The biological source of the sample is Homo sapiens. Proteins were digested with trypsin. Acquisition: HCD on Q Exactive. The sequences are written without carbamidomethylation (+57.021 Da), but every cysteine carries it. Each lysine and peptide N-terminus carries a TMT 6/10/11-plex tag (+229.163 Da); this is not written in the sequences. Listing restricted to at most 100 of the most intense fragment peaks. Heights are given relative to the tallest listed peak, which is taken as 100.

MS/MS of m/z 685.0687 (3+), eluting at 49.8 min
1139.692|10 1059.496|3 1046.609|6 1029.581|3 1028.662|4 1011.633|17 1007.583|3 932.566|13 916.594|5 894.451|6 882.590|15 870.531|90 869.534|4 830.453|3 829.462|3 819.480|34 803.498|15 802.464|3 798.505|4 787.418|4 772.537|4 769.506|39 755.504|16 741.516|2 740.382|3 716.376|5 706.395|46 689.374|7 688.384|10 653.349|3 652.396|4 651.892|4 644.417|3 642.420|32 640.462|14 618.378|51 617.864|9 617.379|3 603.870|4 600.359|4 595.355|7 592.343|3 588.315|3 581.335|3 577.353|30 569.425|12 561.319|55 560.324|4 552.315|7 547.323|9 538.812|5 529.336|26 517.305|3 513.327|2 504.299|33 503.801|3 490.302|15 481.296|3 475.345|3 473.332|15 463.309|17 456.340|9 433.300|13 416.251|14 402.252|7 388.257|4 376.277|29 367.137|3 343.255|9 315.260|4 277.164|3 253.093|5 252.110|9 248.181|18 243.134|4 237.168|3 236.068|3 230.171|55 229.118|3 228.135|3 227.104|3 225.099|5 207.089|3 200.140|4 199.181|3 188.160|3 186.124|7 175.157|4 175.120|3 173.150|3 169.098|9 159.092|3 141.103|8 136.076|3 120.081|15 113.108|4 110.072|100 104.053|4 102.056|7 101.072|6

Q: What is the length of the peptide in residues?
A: It contains 13 residues.

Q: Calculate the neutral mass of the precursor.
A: 2052.184 Da [(m/z − 1.00728) × 3].

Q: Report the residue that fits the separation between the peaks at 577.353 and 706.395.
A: The spacing of 129.042 matches glutamate (E), whose residue mass is 129.043.

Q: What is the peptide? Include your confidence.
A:
1. WLILDHNLLENSK: near certain

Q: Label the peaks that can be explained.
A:
m/z 376.277: y1
m/z 463.309: y2
m/z 577.353: y3
m/z 706.395: y4
m/z 819.480: y5
m/z 932.566: y6
m/z 1046.609: y7
m/z 592.343: y8²⁺
m/z 416.251: b1
m/z 529.336: b2
m/z 642.420: b3
m/z 755.504: b4
m/z 870.531: b5
m/z 1007.583: b6
m/z 504.299: b6²⁺
m/z 561.319: b7²⁺
m/z 617.864: b8²⁺
m/z 560.324: y3-NH3
m/z 688.384: y4-H2O
m/z 689.374: y4-NH3
m/z 1029.581: y7-NH3
m/z 552.315: b7-H2O²⁺
m/z 830.453: b12-H2O²⁺
m/z 388.257: a1
m/z 200.140: internal NL-CO
m/z 225.099: internal DH-CO
m/z 228.135: internal NL
m/z 229.118: internal LD
m/z 243.134: internal LE
m/z 252.110: internal HN
m/z 253.093: internal DH
m/z 367.137: internal DHN
m/z 102.056: imm(E)
m/z 110.072: imm(H)
m/z 159.092: imm(W)
m/z 230.171: cleaved tag

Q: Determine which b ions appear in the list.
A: b1, b2, b3, b4, b5, b6, b7 and b8.

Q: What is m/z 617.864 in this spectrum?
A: That peak, m/z 617.864, is b8²⁺: the first 8 residues (WLILDHNL), charge 2+.